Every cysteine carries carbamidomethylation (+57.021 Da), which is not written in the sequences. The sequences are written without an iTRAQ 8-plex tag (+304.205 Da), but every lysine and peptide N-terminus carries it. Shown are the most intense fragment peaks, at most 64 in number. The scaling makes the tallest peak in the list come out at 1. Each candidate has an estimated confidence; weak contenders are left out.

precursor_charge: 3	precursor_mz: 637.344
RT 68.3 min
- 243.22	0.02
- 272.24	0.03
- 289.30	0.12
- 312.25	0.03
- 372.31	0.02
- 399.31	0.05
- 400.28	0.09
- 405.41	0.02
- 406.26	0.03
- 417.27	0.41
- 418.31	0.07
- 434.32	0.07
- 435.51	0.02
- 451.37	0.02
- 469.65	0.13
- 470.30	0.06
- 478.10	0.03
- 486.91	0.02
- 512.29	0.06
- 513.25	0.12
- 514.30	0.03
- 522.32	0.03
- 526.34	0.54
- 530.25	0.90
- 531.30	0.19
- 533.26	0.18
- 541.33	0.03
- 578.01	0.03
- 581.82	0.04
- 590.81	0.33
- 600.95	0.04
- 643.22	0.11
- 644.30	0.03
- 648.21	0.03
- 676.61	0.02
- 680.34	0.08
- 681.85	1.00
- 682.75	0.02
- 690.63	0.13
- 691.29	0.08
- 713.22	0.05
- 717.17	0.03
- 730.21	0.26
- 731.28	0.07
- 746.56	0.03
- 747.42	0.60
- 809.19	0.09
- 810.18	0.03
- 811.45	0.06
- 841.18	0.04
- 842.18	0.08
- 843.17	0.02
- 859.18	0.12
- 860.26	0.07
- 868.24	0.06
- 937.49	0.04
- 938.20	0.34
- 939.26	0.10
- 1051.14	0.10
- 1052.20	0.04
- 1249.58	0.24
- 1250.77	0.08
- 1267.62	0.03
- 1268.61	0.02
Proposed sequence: EVFEEIESILQNR, almost certain, 99%
Formula: C77[13C]7H136N21[15N]O28
Theoretical neutral mass: 1909.0100 Da
Explained intensity: 84%
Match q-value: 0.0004
Observed mass: 1909.010 Da
Residues the ladder does not order: E1-V2
Annotation:
- y(2), 289.30
- y(3), 417.27
- y(4), 530.25
- y(5), 643.22
- y(6), 730.21
- y(7), 859.18
- y(8) 2+, 486.91
- b(2), 533.26
- b(3), 680.34
- b(4), 809.19
- b(5), 938.20
- b(5) 2+, 469.65
- b(6) 2+, 526.34
- b(7) 2+, 590.81
- b(8), 1267.62
- b(9) 2+, 690.63
- b(10) 2+, 747.42
- b(11) 2+, 811.45
- b(12) 2+, 868.24
- y(4)-NH3, 513.25
- b(7)-H2O 2+, 581.82
- b(8)-H2O, 1249.58
- b(9)-H2O 2+, 681.85
- y(3) iso1, 418.31
- y(4)-NH3 iso1, 514.30
- y(4) iso1, 531.30
- y(5) iso1, 644.30
- y(6) iso1, 731.28
- b(4) iso1, 810.18
- y(7) iso1, 860.26
- b(5) iso1, 939.26
- b(8)-H2O iso1, 1250.77
- b(8) iso1, 1268.61

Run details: The sample material stems from Rattus rattus. Sample details: material: INS-1E insulinoma cells; strain: INS-1E. Proteins were proteolysed with trypsin. Recorded with CID fragmentation (instrument: LTQ Orbitrap Velos). Fragment tolerance: 0.5 m/z.